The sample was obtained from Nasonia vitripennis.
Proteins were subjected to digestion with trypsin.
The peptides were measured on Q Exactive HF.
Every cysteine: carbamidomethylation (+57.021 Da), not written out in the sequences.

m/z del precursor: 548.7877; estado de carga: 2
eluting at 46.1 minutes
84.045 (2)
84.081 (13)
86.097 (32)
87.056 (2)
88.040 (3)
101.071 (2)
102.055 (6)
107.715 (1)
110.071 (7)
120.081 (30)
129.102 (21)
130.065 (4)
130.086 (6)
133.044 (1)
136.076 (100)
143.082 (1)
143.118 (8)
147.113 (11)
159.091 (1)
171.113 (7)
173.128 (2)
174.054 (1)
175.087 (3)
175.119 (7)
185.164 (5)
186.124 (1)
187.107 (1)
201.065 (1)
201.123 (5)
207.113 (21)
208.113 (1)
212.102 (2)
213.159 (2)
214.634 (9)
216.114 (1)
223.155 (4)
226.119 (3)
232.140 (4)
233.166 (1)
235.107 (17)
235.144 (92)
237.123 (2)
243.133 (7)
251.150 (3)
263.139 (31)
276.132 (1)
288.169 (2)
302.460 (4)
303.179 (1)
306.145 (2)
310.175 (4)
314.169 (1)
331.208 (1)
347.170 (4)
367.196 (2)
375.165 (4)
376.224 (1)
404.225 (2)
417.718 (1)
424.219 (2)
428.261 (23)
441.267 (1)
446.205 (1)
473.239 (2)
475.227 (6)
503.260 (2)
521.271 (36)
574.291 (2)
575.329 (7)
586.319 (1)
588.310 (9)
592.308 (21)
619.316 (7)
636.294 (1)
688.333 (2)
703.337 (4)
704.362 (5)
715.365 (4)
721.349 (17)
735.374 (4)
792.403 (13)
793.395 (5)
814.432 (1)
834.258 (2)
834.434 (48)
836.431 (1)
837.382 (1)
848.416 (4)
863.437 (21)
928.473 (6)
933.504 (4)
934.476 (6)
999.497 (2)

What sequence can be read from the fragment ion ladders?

Neutral mass 1095.561 Da (precursor m/z 548.7877, 2+).

Stepping through the y ions from the C-terminus, beginning from water plus a proton (19.018):
y1 147.113: +128.095 = K
y2 310.175: +163.062 = Y
y3 367.196: +57.021 = G
y4 424.219: +57.023 = G
y5 521.271: +97.052 = P
y6 592.308: +71.037 = A
y7 721.349: +129.041 = E
y8 834.434: +113.085 = L/I
y9 933.504: +99.070 = V
What is left from the last y ion to MH+: 163.06 = Y

The b ions, taken from the N-terminus, build up from a proton (1.007):
b2 263.139: +262.132 = tentatively V + Y, order unknown
b3 376.224: +113.085 = L/I

It matches YVLEAPGGYK, which is 1095.560 Da by calculation. The masses do not tell L from I, so that choice is not read from the ladders.

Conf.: high, 99%
Assignments: immonium E-H2O at 84.045, immonium K-NH3 at 84.081, immonium L/I at 86.097, immonium E at 102.055, y1-H2O at 129.102, y1-NH3 at 130.086, immonium Y at 136.076, y1 at 147.113, internal-VL-CO at 185.164, internal-PGG at 212.102, internal-VL at 213.159, internal-APG at 226.119, a2 at 235.144, internal-LE at 243.133, b2 at 263.139, y2 at 310.175, internal-LEA at 314.169, y3 at 367.196, internal-PGGY at 375.165, b3 at 376.224, y8 2+ at 417.718, y4 at 424.219, y5 at 521.271, y6 at 592.308, y7-H2O at 703.337, y7 at 721.349, y8 at 834.434, y9 at 933.504
Apparently also in the isolation window: YAAGFLNEGR, 2+, precursor 549.27. Ions: y1 at 175.119, y2 at 232.140, b2 at 235.107, b3 at 306.145, y4 at 475.227, y5 at 588.310, y6 at 735.374, y7 at 792.403, y8 at 863.437, y9 at 934.476